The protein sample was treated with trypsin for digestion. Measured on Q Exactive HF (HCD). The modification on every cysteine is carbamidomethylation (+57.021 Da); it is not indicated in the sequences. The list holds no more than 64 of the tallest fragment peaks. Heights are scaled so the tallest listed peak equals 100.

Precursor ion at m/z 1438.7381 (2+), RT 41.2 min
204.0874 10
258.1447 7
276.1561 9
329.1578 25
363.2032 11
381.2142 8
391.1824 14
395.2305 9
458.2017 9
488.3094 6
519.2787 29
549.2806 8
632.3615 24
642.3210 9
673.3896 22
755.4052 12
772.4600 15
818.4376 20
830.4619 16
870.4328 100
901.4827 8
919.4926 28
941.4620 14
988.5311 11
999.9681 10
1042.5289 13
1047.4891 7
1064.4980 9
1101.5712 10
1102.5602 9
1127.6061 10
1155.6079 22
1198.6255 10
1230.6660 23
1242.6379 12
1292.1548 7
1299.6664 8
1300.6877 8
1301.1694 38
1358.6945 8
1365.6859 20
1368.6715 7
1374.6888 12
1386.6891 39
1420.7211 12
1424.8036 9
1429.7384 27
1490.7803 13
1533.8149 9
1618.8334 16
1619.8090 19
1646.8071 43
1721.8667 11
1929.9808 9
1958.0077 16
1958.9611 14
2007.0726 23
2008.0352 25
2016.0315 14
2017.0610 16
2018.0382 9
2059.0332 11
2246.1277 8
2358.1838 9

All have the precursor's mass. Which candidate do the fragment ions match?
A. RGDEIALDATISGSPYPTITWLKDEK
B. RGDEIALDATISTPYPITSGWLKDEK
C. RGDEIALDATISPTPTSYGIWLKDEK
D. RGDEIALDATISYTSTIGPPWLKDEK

A, that is, RGDEIALDATISGSPYPTITWLKDEK. Matches among the b and y ions: 27 for A, 21 for B, 21 for C and 20 for D.

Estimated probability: 0.99
Marked peaks: y2-H2O (258.1447), y2 (276.1561), b3 (329.1578), y3 (391.1824), b4 (458.2017), y4 (519.2787), y5 (632.3615), b6 (642.3210), b7 (755.4052), y6 (818.4376), b8 (870.4328), y7-H2O (901.4827), y7 (919.4926), b9 (941.4620), b10 (1042.5289), a11 (1127.6061), b11 (1155.6079), y10 (1230.6660), b12 (1242.6379), b24-H2O++ (1292.1548), b13 (1299.6664), b24++ (1301.1694), a14 (1358.6945), b25++ (1365.6859), b14-H2O (1368.6715), b14 (1386.6891), precursor-H2O++ (1429.7384), y12 (1490.7803), b16 (1646.8071), y15 (1721.8667), b19 (1958.0077), y18 (2007.0726), b20 (2059.0332), b22 (2358.1838)